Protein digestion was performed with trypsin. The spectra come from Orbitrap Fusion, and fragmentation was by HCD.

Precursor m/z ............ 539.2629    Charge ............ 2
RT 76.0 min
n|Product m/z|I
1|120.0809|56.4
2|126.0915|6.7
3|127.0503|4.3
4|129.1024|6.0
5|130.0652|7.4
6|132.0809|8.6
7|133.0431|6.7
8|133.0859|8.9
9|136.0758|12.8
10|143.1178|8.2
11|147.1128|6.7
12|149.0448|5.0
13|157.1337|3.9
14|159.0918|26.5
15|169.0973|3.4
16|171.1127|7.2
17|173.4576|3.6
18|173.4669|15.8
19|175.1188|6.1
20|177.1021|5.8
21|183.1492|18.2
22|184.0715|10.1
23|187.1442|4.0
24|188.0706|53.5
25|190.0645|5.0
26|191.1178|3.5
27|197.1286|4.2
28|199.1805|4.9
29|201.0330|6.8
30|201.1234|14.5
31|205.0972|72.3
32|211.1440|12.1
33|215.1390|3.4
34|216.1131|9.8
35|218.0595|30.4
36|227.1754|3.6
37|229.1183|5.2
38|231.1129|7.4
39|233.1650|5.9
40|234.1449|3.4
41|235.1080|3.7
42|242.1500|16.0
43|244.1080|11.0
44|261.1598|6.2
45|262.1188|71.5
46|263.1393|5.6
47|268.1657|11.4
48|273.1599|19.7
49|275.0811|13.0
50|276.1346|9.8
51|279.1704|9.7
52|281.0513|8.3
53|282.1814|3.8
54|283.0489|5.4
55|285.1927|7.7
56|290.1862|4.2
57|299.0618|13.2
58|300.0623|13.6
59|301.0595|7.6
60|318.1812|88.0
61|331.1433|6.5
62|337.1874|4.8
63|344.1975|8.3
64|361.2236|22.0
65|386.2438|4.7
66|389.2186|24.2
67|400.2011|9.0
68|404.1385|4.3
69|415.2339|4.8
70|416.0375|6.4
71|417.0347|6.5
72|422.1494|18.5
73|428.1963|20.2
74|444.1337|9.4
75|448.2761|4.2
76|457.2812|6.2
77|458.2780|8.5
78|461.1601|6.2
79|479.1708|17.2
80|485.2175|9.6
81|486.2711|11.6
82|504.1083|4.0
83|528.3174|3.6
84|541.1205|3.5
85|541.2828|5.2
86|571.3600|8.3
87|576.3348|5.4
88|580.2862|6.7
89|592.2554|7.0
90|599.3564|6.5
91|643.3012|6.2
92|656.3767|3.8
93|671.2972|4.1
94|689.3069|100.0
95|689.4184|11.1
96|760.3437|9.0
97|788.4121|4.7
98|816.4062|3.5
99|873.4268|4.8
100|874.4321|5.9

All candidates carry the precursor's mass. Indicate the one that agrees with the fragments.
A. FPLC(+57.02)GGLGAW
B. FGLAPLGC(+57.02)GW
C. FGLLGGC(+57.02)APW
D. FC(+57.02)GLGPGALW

FGLAPLGC(+57.02)GW, listed as B. Matching the b and y ions to the spectrum gives 3 for A, 14 for B, 4 for C and 6 for D.

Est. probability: 0.99
Annotated peaks:
  120.08 immonium F
  133.04 immonium C(cam)
  143.12 GL-CO internal
  159.09 immonium W
  169.10 AP internal
  171.11 GL internal
  177.10 a2
  183.15 PL-CO internal
  190.06 GC(+57.02)-CO internal
  205.10 b2
  211.14 PL internal
  218.06 GC(+57.02) internal
  242.15 GLA internal
  244.11 y2-H2O
  262.12 y2
  268.17 PLG internal
  275.08 GC(+57.02)G internal
  282.18 LAP internal
  290.19 a3
  318.18 b3
  331.14 LGC(+57.02) internal
  361.22 a4
  389.22 b4
  404.14 y3-H2O
  422.15 y3
  428.20 PLGC(+57.02) internal
  458.28 a5
  461.16 y4-H2O
  479.17 y4
  485.22 PLGC(+57.02)G internal
  486.27 b5
  571.36 a6
  592.26 y5
  599.36 b6
  656.38 b7
  689.31 y6
  760.34 y7
  788.41 a8
  816.41 b8
  873.43 b9